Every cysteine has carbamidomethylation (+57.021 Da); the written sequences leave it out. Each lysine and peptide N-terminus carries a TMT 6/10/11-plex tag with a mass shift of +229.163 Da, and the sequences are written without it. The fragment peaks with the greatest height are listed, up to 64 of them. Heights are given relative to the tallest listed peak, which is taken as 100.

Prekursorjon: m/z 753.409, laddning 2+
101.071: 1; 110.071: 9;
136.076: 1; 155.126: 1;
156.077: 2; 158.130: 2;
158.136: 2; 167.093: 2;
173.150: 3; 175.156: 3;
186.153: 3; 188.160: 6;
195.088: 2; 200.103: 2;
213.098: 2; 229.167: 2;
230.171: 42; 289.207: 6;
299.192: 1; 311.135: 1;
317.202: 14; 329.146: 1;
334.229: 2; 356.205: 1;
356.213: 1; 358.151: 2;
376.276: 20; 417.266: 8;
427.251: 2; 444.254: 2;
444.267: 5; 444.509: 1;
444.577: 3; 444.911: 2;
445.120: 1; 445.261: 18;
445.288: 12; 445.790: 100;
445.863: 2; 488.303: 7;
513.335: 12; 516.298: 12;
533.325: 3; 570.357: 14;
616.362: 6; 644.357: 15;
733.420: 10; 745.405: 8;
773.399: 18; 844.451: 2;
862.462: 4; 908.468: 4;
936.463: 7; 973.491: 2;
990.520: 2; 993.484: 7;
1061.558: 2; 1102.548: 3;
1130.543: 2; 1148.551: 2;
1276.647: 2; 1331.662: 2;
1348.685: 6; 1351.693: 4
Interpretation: SQAQEYGHK
ID confidence: 99%
PTMs: only the fixed ones
Share of listed intensity explained: 60%
Cleavages seen: 8 of 8
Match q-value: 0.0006
Protein's organism: Homo sapiens
Observed mass: 1504.803 Da
Residues the ladder does not order: none
Marked peaks: 101.071 Imm-Q; 110.071 Imm-H; 136.076 Imm-Y; 167.093 GH-CO internal; 195.088 GH internal; 200.103 QA internal; 230.171 cleaved tag; 289.207 a1+; 311.135 AQE-H2O internal; 317.202 b1+; 329.146 AQE internal; 358.151 YGH internal; 376.276 y1+; 417.266 a2+; 427.251 b2-H2O+; 445.261 b2+; 488.303 a3+; 513.335 y2+; 516.298 b3+; 570.357 y3+; 616.362 a4+; 644.357 b4+; 733.420 y4+; 745.405 a5+; 773.399 b5+; 844.451 y5-H2O+; 862.462 y5+; 908.468 a6+; 936.463 b6+; 973.491 y6-NH3+; 990.520 y6+; 993.484 b7+; 1061.558 y7+; 1102.548 a8+; 1130.543 b8+

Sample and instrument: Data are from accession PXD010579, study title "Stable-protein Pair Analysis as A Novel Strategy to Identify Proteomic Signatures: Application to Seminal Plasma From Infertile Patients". Taxon: Homo sapiens. Conditions of this sample: material: seminal plasma. The peptides come from proteins digested with trypsin. Spectra were acquired by HCD fragmentation; the instrument was LTQ Orbitrap Velos.